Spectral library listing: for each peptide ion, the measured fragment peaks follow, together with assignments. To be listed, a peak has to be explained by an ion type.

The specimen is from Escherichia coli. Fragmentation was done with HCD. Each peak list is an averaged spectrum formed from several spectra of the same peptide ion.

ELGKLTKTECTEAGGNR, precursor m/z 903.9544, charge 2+
- peak_mz: 112.088 | rel: 8.1 | annotation: immonium R-NH3
- peak_mz: 175.120 | rel: 9.9 | annotation: y(1)
- peak_mz: 215.140 | rel: 47.4 | annotation: a(2)
- peak_mz: 225.124 | rel: 14.0 | annotation: b(2)-H2O
- peak_mz: 243.135 | rel: 13.7 | annotation: b(2)
- peak_mz: 272.136 | rel: 7.8 | annotation: y(2)-NH3
- peak_mz: 403.206 | rel: 13.6 | annotation: y(4)
- peak_mz: 410.242 | rel: 15.2 | annotation: b(4)-H2O
- peak_mz: 412.293 | rel: 7.7 | annotation: LGKL internal
- peak_mz: 474.245 | rel: 58.4 | annotation: y(5)
- peak_mz: 513.340 | rel: 9.6 | annotation: a(5)
- peak_mz: 523.327 | rel: 70.9 | annotation: b(5)-H2O
- peak_mz: 541.336 | rel: 38.6 | annotation: b(5)
- peak_mz: 624.374 | rel: 9.6 | annotation: b(6)-H2O
- peak_mz: 807.342 | rel: 30.6 | annotation: y(8)
- peak_mz: 894.952 | rel: 31.2 | annotation: p-H2O 2+
- peak_mz: 936.393 | rel: 43.6 | annotation: y(9)
- peak_mz: 1020.412 | rel: 13.3 | annotation: y(10)-NH3
- peak_mz: 1037.437 | rel: 92.6 | annotation: y(10)
- peak_mz: 1165.531 | rel: 53.0 | annotation: y(11)
- peak_mz: 1266.580 | rel: 100.0 | annotation: y(12)
- peak_mz: 1379.657 | rel: 38.4 | annotation: y(13)
- peak_mz: 1380.667 | rel: 44.4 | annotation: y(13) isotope
P(correct): 0.99

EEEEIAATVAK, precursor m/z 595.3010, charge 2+
- peak_mz: 84.045 | rel: 42.9 | annotation: immonium E-H2O
- peak_mz: 84.081 | rel: 21.7 | annotation: immonium K-NH3
- peak_mz: 86.097 | rel: 91.8 | annotation: immonium L/I
- peak_mz: 102.055 | rel: 52.3 | annotation: a(1)
- peak_mz: 129.102 | rel: 43.7 | annotation: y(1)-H2O
- peak_mz: 130.086 | rel: 18.8 | annotation: y(1)-NH3
- peak_mz: 147.113 | rel: 34.0 | annotation: y(1)
- peak_mz: 200.139 | rel: 10.1 | annotation: y(2)-H2O
- peak_mz: 201.123 | rel: 5.8 | annotation: y(2)-NH3
- peak_mz: 218.150 | rel: 41.6 | annotation: y(2)
- peak_mz: 231.096 | rel: 27.1 | annotation: a(2)
- peak_mz: 241.081 | rel: 100.0 | annotation: b(2)-H2O
- peak_mz: 259.092 | rel: 60.2 | annotation: b(2)
- peak_mz: 317.218 | rel: 13.2 | annotation: y(3)
- peak_mz: 370.124 | rel: 24.8 | annotation: b(3)-H2O
- peak_mz: 418.265 | rel: 22.5 | annotation: y(4)
- peak_mz: 489.302 | rel: 29.9 | annotation: y(5)
- peak_mz: 499.166 | rel: 13.4 | annotation: b(4)-H2O
- peak_mz: 560.339 | rel: 69.8 | annotation: y(6)
- peak_mz: 673.421 | rel: 27.5 | annotation: y(7)
- peak_mz: 802.461 | rel: 11.3 | annotation: y(8)
- peak_mz: 931.503 | rel: 8.4 | annotation: y(9)
P(correct): 0.99